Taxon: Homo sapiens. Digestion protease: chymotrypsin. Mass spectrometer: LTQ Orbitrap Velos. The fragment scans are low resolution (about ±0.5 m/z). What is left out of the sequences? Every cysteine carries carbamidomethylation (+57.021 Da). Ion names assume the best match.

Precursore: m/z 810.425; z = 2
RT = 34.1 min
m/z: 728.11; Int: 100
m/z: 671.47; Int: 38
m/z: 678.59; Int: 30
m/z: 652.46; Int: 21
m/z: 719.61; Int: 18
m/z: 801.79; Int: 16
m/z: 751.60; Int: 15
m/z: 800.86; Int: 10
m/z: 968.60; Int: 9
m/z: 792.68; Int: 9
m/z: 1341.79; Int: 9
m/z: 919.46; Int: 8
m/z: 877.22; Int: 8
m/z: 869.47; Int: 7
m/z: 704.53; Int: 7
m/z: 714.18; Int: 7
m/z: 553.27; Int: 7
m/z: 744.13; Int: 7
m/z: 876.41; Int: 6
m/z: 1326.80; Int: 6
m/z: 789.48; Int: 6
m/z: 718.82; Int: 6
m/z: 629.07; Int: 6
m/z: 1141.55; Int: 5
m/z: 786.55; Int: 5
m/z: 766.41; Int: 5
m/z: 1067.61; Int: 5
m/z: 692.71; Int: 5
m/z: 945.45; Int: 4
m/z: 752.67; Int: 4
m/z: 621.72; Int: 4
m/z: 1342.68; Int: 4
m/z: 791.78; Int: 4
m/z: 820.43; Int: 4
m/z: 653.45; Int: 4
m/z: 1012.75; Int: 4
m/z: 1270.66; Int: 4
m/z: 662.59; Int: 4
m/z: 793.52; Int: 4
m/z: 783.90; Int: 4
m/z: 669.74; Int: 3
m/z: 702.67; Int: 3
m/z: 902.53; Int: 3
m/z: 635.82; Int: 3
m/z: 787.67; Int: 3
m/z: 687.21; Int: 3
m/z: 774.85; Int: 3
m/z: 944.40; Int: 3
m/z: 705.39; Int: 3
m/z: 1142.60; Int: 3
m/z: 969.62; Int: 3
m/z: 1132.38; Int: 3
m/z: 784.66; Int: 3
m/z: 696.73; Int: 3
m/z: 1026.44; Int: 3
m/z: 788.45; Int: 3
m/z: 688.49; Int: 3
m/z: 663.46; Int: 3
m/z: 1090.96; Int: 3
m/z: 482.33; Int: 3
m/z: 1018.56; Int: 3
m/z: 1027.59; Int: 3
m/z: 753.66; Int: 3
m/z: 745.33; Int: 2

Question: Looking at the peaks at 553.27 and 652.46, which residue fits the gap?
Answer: The match is valine (V): gap 99.19, residue mass 99.07.

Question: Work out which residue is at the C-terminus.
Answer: Phenylalanine, written F.

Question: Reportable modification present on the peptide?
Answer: No modifications to list.

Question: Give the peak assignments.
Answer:
ion	m/z
y7	869.47
y8 +V	968.60
y9 +V	1067.61
b5	482.33
b6 +A	553.27
b7 +V	652.46
b8 +V	751.60
b10 +NF	1012.75
b11 +E	1141.55
b12 +E	1270.66
b13 +A	1341.79
b13^2	671.47
b14^2 +L	728.11
p-18^2	801.79
b7 13C	653.45
b8 13C	752.67
y8 13C	969.62
b11 13C	1142.60
b13 13C	1342.68

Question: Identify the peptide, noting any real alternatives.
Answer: KANPAAVVNFEEALF (high, 99%)

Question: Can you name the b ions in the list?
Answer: b5, b6, b7, b8, b10, b11, b12, b13 and b14.

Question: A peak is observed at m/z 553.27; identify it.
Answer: You are looking at b6 at m/z 553.27, which corresponds to the first 6 residues (KANPAA), charge 1+.

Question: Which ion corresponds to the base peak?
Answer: The peak at m/z 728.11 is b14^2: the first 14 residues (KANPAAVVNFEEAL), charge 2+.

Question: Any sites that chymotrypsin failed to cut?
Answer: Missed cleavage count: 2; located after F10 and L14.